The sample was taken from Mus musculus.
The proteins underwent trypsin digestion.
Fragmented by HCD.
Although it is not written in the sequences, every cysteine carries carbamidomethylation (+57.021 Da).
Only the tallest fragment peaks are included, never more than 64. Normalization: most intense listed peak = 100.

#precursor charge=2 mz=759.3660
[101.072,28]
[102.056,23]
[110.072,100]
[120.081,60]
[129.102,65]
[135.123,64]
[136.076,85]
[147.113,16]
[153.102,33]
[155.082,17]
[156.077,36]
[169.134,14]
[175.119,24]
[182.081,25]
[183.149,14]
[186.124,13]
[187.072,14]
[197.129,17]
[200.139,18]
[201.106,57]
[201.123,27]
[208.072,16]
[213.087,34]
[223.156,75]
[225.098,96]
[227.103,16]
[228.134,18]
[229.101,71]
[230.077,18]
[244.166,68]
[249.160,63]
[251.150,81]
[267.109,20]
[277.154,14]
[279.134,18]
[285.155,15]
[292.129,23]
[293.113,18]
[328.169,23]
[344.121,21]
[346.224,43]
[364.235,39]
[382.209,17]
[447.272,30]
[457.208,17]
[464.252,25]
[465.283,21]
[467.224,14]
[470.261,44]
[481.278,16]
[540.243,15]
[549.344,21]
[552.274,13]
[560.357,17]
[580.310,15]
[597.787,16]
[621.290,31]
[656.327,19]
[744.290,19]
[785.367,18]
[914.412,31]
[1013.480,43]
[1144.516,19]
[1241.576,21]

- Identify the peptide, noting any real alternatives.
  YLPMVEEGEPEPK, probability 99%

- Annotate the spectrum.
  imm E = 102.056; y1-H2O = 129.102; imm Y = 136.076; y1 = 147.113; y2 = 244.166; a2 = 249.160; b2 = 277.154; PMV internal = 328.169; y4 = 470.261; y11(2+) = 621.290; y6 = 656.327; y7 = 785.367; y8 = 914.412; y9 = 1013.480; y10 = 1144.516; y11 = 1241.576

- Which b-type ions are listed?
  b2.

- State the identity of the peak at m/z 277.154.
  The ion b2 gives the peak at m/z 277.154; it corresponds to the first 2 residues (YL), charge 1+.

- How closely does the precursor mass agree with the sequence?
  Expected m/z 759.3632; deviation +3.6 ppm.

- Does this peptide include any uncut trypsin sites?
  None present.